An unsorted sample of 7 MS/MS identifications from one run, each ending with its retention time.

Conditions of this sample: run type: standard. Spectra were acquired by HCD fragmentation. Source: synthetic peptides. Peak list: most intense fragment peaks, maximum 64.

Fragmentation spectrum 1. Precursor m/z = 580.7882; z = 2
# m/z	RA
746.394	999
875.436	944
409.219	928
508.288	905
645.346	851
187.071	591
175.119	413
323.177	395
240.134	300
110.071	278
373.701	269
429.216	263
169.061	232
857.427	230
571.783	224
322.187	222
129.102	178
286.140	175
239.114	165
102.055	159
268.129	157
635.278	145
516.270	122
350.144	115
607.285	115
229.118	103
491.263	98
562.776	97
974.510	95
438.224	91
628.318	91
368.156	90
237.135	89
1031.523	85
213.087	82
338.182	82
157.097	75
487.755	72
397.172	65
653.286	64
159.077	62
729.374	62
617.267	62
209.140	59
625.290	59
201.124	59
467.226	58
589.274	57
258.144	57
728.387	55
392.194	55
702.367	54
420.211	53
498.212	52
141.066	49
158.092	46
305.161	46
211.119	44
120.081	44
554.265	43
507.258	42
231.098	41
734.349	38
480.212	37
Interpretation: EGVETHVSFR (0.99)
Peak assignments: 746.394 -> y6, 875.436 -> y7, 409.219 -> y3, 508.288 -> y4, 645.346 -> y5, 187.071 -> b2, 175.119 -> y1, 323.177 -> y5++, 110.071 -> imm. H, 373.701 -> y6++, 429.216 -> y7-H2O++, 169.061 -> b2-H2O, 857.427 -> y7-H2O, 571.783 -> precursor-H2O++, 322.187 -> y2, 129.102 -> int GV-CO, 286.140 -> b3, 239.114 -> int TH, 102.055 -> a1, 268.129 -> b3-H2O, 635.278 -> b6-H2O, 516.270 -> y9++, 350.144 -> int ETH-H2O, 229.118 -> int VE, 491.263 -> y4-NH3, 974.510 -> y8, 438.224 -> y7++, 628.318 -> y5-NH3, 368.156 -> int ETH, 237.135 -> int HV, 1031.523 -> y9, 213.087 -> int ET-H2O, 338.182 -> int THV, 157.097 -> int GV, 487.755 -> y8++, 397.172 -> b4-H2O, 653.286 -> b6, 159.077 -> a2, 729.374 -> y6-NH3, 209.140 -> int HV-CO, 625.290 -> a6, 201.124 -> int VE-CO, 467.226 -> int VETH, 258.144 -> a3, 728.387 -> y6-H2O, 392.194 -> y3-NH3, 158.092 -> y1-NH3, 305.161 -> y2-NH3, 211.119 -> int TH-CO, 120.081 -> imm. F, 507.258 -> y9-H2O++, 231.098 -> int ET, 734.349 -> b7-H2O
RT (min): 22.6

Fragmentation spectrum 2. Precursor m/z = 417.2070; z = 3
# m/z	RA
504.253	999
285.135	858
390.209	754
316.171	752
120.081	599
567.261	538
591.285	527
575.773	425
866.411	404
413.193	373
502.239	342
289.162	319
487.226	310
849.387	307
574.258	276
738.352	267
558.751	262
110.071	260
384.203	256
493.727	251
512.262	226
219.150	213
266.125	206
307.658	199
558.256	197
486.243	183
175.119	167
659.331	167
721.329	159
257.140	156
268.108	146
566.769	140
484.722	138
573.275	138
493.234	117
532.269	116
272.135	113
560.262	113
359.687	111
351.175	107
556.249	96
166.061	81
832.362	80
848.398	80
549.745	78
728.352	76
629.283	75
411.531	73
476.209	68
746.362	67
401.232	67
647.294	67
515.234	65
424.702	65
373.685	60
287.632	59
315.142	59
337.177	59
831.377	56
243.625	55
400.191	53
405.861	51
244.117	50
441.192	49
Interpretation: VFHQFSNTNR (0.99)
Peak assignments: 504.253 -> y4, 285.135 -> int FH, 390.209 -> y3, 120.081 -> imm. F, 567.261 -> y9-NH3++, 591.285 -> y5, 575.773 -> y9++, 866.411 -> y7, 413.193 -> int FHQ, 502.239 -> y8++, 289.162 -> y2, 487.226 -> y4-NH3, 849.387 -> y7-NH3, 574.258 -> y5-NH3, 738.352 -> y6, 110.071 -> imm. H, 384.203 -> b3, 493.727 -> y8-NH3++, 512.262 -> b4, 219.150 -> a2, 266.125 -> int HQ, 486.243 -> y4-H2O, 175.119 -> y1, 659.331 -> b5, 721.329 -> y6-NH3, 257.140 -> int FH-CO, 566.769 -> y9-H2O++, 573.275 -> y5-H2O, 493.234 -> y8-H2O++, 272.135 -> y2-NH3, 560.262 -> int FHQF, 848.398 -> y7-H2O, 728.352 -> b6-H2O, 411.531 -> precursor-NH3+++, 746.362 -> b6, 424.702 -> y7-H2O++, 373.685 -> b6++, 287.632 -> y5-NH3++, 243.625 -> y4-H2O++, 244.117 -> y4-NH3++
RT (min): 19.2

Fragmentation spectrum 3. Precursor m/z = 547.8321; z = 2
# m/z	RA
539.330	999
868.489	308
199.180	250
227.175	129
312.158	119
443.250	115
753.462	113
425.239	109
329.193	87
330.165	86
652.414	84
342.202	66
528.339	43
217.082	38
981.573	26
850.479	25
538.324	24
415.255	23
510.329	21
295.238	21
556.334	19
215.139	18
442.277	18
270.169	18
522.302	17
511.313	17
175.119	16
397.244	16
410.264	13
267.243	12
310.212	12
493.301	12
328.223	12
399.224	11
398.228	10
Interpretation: LLDTLPLPGR (0.99)
Peak assignments: 539.330 -> y5, 868.489 -> y8, 199.180 -> a2, 227.175 -> b2, 312.158 -> int LDT-H2O, 443.250 -> b4, 753.462 -> y7, 425.239 -> b4-H2O, 329.193 -> y3, 330.165 -> int LDT, 652.414 -> y6, 342.202 -> b3, 528.339 -> a5, 217.082 -> int DT, 981.573 -> y9, 850.479 -> y8-H2O, 538.324 -> b5-H2O, 415.255 -> a4, 556.334 -> b5, 215.139 -> int TL, 442.277 -> y4, 270.169 -> y5++, 522.302 -> y5-NH3, 175.119 -> y1
RT (min): 44.3

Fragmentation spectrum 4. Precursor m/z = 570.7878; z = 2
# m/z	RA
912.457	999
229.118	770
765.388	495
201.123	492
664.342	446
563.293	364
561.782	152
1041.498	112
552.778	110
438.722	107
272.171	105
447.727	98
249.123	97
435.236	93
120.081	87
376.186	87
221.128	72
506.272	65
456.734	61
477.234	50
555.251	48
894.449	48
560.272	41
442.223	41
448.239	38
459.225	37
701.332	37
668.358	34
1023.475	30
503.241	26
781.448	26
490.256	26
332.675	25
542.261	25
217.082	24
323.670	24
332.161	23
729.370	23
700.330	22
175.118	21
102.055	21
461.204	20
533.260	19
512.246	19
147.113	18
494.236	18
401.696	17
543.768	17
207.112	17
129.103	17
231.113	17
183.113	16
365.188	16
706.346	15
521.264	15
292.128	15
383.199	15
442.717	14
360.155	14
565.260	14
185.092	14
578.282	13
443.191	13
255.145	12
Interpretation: VEFTTGAYPR (0.99)
Peak assignments: 912.457 -> y8, 229.118 -> b2, 765.388 -> y7, 201.123 -> a2, 664.342 -> y6, 563.293 -> y5, 561.782 -> precursor-H2O++, 1041.498 -> y9, 272.171 -> y2, 447.727 -> y8-H2O++, 249.123 -> int FT, 435.236 -> y3, 120.081 -> imm. F, 376.186 -> b3, 221.128 -> int FT-CO, 506.272 -> y4, 456.734 -> y8++, 477.234 -> b4, 894.449 -> y8-H2O, 560.272 -> b5-H2O, 459.225 -> b4-H2O, 332.675 -> y6++, 323.670 -> y6-H2O++, 332.161 -> int AYP, 175.118 -> y1, 102.055 -> imm. E, 512.246 -> y9-H2O++, 231.113 -> int FT-H2O, 706.346 -> b7, 292.128 -> int GAY, 383.199 -> y7++, 578.282 -> b5, 255.145 -> y2-NH3
RT (min): 30.5

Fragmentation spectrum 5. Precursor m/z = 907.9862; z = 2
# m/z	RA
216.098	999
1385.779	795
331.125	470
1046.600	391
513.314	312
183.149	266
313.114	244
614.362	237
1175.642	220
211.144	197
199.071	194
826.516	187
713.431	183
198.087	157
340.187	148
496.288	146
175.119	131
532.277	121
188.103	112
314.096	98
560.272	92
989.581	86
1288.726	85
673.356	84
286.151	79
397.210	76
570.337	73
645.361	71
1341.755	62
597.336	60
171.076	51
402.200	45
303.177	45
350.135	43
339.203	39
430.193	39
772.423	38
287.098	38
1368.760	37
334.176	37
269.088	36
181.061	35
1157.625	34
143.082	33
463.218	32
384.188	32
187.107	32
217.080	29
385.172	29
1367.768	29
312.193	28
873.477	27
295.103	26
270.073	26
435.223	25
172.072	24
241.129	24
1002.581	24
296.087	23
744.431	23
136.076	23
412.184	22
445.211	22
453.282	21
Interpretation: NTDVPLEGYLVTPIQR (0.99)
Peak assignments: 216.098 -> b2, 1385.779 -> y12, 331.125 -> b3, 1046.600 -> y9, 513.314 -> y4, 183.149 -> int PL-CO, 313.114 -> b3-H2O, 614.362 -> y5, 1175.642 -> y10, 211.144 -> int PL, 199.071 -> b2-NH3, 826.516 -> y7, 713.431 -> y6, 198.087 -> b2-H2O, 340.187 -> int PLE, 496.288 -> y4-NH3, 175.119 -> y1, 188.103 -> a2, 314.096 -> b3-NH3, 560.272 -> int PLEGY, 989.581 -> y8, 1288.726 -> y11, 673.356 -> int PLEGYL, 286.151 -> y2-NH3, 397.210 -> int PLEG, 597.336 -> y5-NH3, 402.200 -> a4, 303.177 -> y2, 350.135 -> int EGY, 339.203 -> int PIQ, 430.193 -> b4, 1368.760 -> y12-NH3, 334.176 -> int GYL, 1157.625 -> y10-H2O, 463.218 -> int LEGY, 217.080 -> int TD, 1367.768 -> y12-H2O, 312.193 -> int TPI, 136.076 -> imm. Y, 412.184 -> b4-H2O
RT (min): 47.7

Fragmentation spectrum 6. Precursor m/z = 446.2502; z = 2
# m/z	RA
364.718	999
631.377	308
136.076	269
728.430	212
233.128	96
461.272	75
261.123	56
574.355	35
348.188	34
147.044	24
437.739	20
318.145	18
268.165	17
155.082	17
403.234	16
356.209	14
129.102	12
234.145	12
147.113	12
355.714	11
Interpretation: YPGILNSK (0.99)
Peak assignments: 364.718 -> y7++, 631.377 -> y6, 136.076 -> imm. Y, 728.430 -> y7, 233.128 -> a2, 461.272 -> y4, 261.123 -> b2, 574.355 -> y5, 348.188 -> y3, 437.739 -> precursor-NH3++, 318.145 -> b3, 268.165 -> int PGI, 155.082 -> int PG, 356.209 -> y7-NH3++, 129.102 -> y1-H2O, 234.145 -> y2, 147.113 -> y1, 355.714 -> y7-H2O++
RT (min): 29.8

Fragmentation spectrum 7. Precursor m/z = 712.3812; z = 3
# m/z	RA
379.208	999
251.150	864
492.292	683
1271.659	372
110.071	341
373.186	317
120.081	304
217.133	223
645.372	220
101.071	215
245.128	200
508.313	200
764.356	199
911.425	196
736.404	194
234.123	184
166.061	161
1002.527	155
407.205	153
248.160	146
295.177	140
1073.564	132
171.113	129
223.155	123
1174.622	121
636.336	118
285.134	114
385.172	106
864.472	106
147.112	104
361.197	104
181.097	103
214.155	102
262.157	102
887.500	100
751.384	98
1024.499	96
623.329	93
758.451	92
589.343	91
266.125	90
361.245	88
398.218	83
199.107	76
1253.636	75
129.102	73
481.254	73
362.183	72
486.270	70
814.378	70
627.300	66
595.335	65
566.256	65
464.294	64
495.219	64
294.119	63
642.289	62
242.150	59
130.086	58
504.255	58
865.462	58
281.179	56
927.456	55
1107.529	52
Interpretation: LHQLPFQPTADELHFLTK (0.99)
Peak assignments: 379.208 -> b3, 251.150 -> b2, 492.292 -> b4, 1271.659 -> y11, 110.071 -> imm. H, 373.186 -> int PFQ, 120.081 -> imm. F, 217.133 -> int PF-CO, 645.372 -> y5, 101.071 -> imm. Q, 245.128 -> int PF, 508.313 -> y4, 1002.527 -> y8, 248.160 -> y2, 295.177 -> b5++, 1073.564 -> y9, 171.113 -> int PT-CO, 223.155 -> a2, 636.336 -> y11++, 285.134 -> int HF, 385.172 -> int PTAD, 864.472 -> b7, 147.112 -> y1, 361.197 -> b3-H2O, 181.097 -> int PT-H2O, 214.155 -> int QL-CO, 887.500 -> y7, 758.451 -> y6, 589.343 -> b5, 266.125 -> int HQ, 361.245 -> y3, 398.218 -> int LHF, 199.107 -> int PT, 129.102 -> y1-H2O, 362.183 -> b3-NH3, 486.270 -> int QLPF, 627.300 -> int PTADEL, 464.294 -> a4, 495.219 -> int DELH, 242.150 -> int QL, 130.086 -> y1-NH3
RT (min): 47.3